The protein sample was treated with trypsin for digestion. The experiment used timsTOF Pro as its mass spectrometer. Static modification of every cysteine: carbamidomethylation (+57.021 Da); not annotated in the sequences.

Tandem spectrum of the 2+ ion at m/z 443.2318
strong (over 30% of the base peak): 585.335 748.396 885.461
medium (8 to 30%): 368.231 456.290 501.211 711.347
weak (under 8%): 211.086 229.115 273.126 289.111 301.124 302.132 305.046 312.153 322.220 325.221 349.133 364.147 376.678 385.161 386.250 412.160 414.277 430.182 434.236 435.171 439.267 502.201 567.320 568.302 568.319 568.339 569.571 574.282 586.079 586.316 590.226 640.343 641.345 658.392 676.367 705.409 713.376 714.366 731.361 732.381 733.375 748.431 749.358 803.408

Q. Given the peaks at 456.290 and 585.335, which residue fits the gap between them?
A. They sit 129.045 apart, and that matches glutamate (E) (residue mass 129.043).

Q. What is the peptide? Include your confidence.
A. HYEAPIR, confident

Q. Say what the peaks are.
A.
m/z 456.29: y4
m/z 585.34: y5
m/z 748.40: y6
m/z 301.12: b2
m/z 501.21: b4
m/z 711.35: b6
m/z 368.23: y3-NH3
m/z 439.27: y4-NH3
m/z 567.32: y5-H2O
m/z 568.30: y5-NH3
m/z 731.36: y6-NH3
m/z 412.16: b3-H2O
m/z 885.46: parent
m/z 364.15: int. YEA

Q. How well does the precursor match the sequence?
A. The calculated m/z comes out at 443.2325, for an error of -1.6 ppm.

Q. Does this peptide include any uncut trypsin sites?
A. Count: 0.

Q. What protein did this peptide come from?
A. Quinol:cytochrome c oxidoreductase quinone-binding subunit 1 (SAMN05444388_101279, A0A1M6RBZ0), residues 4 to 10; the same sequence is also encoded elsewhere (other genes: 1).